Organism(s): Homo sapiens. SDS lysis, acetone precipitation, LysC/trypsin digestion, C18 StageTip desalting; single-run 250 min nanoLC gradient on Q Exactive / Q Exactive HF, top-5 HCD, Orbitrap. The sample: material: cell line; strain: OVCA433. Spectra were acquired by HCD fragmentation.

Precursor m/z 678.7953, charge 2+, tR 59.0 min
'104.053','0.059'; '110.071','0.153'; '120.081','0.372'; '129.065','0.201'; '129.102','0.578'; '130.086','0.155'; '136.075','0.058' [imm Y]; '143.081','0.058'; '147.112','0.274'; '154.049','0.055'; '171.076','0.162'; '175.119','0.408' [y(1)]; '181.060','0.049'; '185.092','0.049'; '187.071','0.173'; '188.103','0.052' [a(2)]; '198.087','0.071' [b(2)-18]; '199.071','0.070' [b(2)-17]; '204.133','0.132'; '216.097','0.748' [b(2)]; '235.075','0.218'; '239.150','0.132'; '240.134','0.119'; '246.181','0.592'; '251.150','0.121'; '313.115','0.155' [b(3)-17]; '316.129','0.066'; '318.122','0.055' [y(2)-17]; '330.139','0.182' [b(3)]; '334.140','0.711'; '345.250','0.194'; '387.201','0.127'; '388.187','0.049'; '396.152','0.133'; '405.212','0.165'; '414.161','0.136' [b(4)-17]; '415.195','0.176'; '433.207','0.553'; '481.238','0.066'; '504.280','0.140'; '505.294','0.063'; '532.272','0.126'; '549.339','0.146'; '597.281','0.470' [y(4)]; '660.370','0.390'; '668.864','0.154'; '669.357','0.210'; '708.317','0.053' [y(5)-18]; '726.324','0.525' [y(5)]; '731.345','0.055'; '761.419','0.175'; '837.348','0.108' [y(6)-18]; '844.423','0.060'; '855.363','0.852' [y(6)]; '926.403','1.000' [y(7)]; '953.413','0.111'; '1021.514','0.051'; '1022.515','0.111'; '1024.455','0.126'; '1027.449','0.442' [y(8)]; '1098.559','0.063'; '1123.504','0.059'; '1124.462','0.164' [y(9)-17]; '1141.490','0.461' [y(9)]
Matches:
1. TNNTAEEYVC[Carbamidomethyl]R 99%
Modifications: carbamidomethylation on C10; Mass error: -1.1 ppm; Explained intensity: 43%; Bonds covered: 7 of 10; Protein: Protein-glutamine gamma-glutamyltransferase 2 (TGM2, P21980); Location: 496-506; Taxon: Homo sapiens